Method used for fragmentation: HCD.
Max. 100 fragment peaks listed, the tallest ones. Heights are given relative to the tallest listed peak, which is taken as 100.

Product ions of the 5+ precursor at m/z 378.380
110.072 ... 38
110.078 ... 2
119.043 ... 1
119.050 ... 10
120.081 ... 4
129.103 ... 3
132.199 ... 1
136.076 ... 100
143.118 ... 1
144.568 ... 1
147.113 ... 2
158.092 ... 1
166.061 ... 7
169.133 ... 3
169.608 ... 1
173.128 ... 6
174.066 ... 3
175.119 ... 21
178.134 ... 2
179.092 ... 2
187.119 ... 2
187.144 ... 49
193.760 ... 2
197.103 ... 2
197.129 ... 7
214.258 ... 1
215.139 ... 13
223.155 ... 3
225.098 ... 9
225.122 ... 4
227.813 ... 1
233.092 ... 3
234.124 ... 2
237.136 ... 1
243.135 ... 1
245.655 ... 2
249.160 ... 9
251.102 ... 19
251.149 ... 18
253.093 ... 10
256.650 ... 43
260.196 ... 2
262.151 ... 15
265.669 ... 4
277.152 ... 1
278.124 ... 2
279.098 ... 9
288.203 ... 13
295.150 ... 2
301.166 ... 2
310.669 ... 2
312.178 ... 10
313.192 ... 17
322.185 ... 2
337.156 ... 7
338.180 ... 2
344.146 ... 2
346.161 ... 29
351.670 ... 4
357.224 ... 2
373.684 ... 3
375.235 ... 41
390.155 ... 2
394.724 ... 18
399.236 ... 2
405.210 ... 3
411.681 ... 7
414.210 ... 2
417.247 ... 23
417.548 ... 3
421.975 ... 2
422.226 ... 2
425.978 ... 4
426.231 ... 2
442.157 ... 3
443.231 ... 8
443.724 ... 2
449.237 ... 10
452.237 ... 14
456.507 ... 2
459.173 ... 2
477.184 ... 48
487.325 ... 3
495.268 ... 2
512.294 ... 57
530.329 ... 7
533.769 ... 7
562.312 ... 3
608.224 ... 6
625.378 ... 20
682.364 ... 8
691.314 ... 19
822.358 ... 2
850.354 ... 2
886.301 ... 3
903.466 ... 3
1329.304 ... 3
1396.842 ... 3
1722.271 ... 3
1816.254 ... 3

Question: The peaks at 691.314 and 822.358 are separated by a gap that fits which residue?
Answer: gap=131.044; residue=methionine (M); residue mass=131.040

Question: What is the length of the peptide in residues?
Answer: The peptide is 15 residues long.

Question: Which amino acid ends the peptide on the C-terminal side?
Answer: The residue is arginine (R).

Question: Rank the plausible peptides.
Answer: TISHHDMYDYLHLSR
Confidence: firm, 99%

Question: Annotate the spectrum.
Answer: 136.08 imm. Y, 512.29 y4, 187.14 a2, 477.18 SHHD internal, 256.65 y4^2, 375.24 y3, 110.07 imm. H, 346.16 b6^2, 175.12 y1, 625.38 y5, 691.31 b6, 251.10 YD-CO internal, 394.72 y6^2, 251.15 LH internal, 313.19 y5^2, 262.15 y2, 452.24 y7^2, 215.14 b2, 253.09 HD internal, 279.10 YD internal, 225.10 SH internal, 249.16 YL-CO internal, 443.23 y7-H2O^2, 337.16 b6-H2O^2, 197.13 b2-H2O, 411.68 b7^2, 533.77 y8^2, 223.16 LH-CO internal, 903.47 y7, 442.16 YDY internal, 443.72 y7-NH3^2, 822.36 b7, 495.27 y4-NH3, 390.16 HHD internal, 357.22 y3-H2O, 414.21 YLH internal, 197.10 SH-CO internal, 338.18 ISH internal, 277.15 YL internal, 158.09 y1-NH3

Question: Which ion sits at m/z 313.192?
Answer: m/z 313.192 is due to y5^2, that is, the last 5 residues (LHLSR), charge 2+.

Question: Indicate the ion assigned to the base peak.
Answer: The peak at m/z 136.076 is the ion imm. Y, which here means the immonium ion of tyrosine.